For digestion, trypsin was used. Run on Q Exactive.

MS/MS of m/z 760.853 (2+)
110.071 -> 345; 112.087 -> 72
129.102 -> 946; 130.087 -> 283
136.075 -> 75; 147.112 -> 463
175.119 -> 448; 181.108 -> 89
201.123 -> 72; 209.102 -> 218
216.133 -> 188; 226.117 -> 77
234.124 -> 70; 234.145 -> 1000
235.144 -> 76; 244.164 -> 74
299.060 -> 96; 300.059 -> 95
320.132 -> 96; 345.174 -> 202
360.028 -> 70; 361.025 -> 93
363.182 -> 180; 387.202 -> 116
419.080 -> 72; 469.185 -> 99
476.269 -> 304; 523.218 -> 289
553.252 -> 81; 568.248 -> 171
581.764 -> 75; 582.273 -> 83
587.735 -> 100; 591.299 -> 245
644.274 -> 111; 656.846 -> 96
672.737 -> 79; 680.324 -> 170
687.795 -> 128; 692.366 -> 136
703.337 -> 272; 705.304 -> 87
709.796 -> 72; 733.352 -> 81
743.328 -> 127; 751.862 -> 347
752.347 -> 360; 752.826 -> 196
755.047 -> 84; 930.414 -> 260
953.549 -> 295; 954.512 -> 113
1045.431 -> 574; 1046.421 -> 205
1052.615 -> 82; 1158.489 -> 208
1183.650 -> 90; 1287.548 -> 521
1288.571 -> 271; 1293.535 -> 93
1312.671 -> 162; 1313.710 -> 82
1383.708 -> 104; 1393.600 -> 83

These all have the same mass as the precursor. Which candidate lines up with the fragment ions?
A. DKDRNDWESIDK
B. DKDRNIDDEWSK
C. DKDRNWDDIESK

DKDRNWDDIESK, option C.

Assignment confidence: 99%
Assigned peaks: 147.112 [y1], 234.145 [y2], 363.182 [y3], 476.269 [y4], 591.299 [y5], 703.337 [y11(2+)], 930.414 [b7], 1045.431 [b8], 523.218 [b8(2+)], 1287.548 [b10], 644.274 [b10(2+)], 687.795 [b11(2+)], 129.102 [y1-18], 130.087 [y1-17], 345.174 [y3-18], 226.117 [b2-18], 216.133 [a2], 752.347 [precursor-17(2+)], 112.087 [imm(R-17)]